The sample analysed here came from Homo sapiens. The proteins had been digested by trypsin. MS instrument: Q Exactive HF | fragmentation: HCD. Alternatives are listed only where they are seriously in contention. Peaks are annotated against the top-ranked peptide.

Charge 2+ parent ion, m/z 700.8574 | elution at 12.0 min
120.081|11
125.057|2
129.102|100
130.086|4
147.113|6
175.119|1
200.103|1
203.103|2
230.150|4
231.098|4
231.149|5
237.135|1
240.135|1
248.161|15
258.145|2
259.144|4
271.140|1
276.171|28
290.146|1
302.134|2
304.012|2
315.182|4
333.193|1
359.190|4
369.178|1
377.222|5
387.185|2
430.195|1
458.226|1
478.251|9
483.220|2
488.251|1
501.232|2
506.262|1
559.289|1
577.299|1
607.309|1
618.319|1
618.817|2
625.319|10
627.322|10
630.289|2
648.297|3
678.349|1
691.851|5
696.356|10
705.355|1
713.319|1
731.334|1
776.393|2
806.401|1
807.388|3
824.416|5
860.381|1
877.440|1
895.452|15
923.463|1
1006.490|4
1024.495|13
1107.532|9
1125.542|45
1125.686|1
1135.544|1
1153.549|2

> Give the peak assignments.
y1 +K: 147.113
y2 +T: 248.161
y4 +TE: 478.251
y5 +F: 625.319
y6 +A: 696.356
y7 +Q: 824.416
y8 +A: 895.452
y10 +TE: 1125.542
y11^2 +K: 627.322
b2 +FK: 276.171
b3 +T: 377.222
b4 +E: 506.262
b5 +A: 577.299
b6 +Q: 705.355
b7 +A: 776.393
b8 +F: 923.463
b10 +TE: 1153.549
y1-18: 129.102
y1-17: 130.086
y2-18: 230.150
y3-18: 359.190
y5-18: 607.309
y6-18: 678.349
y7-18: 806.401
y7-17: 807.388
y8-18: 877.440
y10-18: 1107.532
y11-18^2: 618.319
b2-17: 259.144
b4-18: 488.251
b5-18: 559.289
b10-18: 1135.544
prec-18^2: 691.851
internal-AQ: 200.103
internal-TE-28: 203.103
internal-TE: 231.098
internal-AQA: 271.140
internal-TEA: 302.134
internal-TEAQ: 430.195
imm(F): 120.081
y11-18^2 13C: 618.817

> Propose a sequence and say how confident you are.
FKTEAQAFTETK [99%]

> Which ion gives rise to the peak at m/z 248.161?
The peak at m/z 248.161 is the ion y2, which here means the last 2 residues (TK), charge 1+.